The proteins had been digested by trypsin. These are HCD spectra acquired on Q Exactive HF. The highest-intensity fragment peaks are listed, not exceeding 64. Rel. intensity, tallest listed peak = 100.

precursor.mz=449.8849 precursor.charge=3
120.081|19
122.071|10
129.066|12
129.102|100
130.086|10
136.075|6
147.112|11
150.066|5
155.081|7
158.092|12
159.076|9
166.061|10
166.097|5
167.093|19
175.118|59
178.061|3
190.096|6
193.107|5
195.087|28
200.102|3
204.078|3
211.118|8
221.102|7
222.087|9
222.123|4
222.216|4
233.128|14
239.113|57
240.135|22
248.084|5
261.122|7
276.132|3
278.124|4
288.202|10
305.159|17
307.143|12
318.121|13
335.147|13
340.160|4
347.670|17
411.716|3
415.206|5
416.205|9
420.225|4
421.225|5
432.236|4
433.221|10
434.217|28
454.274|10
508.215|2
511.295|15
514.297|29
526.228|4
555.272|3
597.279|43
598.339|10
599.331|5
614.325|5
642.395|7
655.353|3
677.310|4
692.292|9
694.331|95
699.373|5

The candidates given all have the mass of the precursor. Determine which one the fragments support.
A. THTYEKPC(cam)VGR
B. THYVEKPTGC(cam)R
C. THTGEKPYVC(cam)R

Candidate C, THTGEKPYVC(cam)R.

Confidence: confident, 99%
Peak annotations: 136.075 -> imm. Y | 158.092 -> y1-NH3 | 159.076 -> int. TG | 175.118 -> y1 | 211.118 -> a2 | 221.102 -> b2-H2O | 233.128 -> int. PY-CO | 239.113 -> b2 | 261.122 -> int. PY | 318.121 -> y2-NH3 | 335.147 -> y2 | 340.160 -> b3 | 347.670 -> y5++ | 411.716 -> y6++ | 416.205 -> y3-H2O | 434.217 -> y3 | 508.215 -> b5-H2O | 526.228 -> b5 | 555.272 -> y9++ | 597.279 -> y4 | 677.310 -> y5-NH3 | 694.331 -> y5